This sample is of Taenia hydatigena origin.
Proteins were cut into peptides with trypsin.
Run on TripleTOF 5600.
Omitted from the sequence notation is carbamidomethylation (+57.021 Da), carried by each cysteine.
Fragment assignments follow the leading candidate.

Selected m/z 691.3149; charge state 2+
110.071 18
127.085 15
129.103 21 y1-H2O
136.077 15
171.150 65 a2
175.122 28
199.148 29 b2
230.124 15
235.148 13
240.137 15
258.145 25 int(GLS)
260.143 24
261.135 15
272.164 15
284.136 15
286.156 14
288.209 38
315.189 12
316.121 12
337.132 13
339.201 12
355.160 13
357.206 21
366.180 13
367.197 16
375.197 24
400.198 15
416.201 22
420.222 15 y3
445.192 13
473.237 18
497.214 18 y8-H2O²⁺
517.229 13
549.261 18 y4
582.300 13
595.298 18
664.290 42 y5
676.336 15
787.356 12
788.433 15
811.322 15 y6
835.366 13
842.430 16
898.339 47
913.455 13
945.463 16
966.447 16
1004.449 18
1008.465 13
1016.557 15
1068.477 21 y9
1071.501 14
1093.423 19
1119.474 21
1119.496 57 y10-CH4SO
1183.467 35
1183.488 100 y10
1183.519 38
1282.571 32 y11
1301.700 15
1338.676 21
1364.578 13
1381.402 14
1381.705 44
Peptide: VVDGLSM[Oxidation]DEWSK 99%
Elemental formula: C59H92N14O22S | Bonds covered: 7 of 11 | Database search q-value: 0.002 | Source protein: Malate dehydrogenase, cytoplasmic (TcWFU_009611, A0ABR4Q285) | Observed mass: 1380.615 Da